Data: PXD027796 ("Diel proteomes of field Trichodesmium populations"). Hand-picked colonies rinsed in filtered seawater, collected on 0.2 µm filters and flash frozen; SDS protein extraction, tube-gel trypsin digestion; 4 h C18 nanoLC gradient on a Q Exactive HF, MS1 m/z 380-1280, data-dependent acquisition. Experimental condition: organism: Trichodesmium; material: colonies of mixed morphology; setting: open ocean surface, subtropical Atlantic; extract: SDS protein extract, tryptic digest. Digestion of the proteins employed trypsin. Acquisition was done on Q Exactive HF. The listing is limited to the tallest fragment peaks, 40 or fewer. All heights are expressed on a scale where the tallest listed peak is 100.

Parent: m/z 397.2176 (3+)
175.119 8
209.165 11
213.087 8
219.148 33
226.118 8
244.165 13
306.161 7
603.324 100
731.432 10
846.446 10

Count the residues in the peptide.
The peptide has 10 residues.

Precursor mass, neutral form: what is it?
1188.631 Da, which is the difference m/z − 1.00728 multiplied by 3.

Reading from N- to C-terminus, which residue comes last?
Arginine, symbol R.

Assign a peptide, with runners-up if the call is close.
VFPDKPVTMR
Confidence: high
Alternatives: none found

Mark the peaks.
y1 175.12
PD internal 213.09
a2 219.15
y2 306.16
y5 603.32
y6 731.43
y7 846.45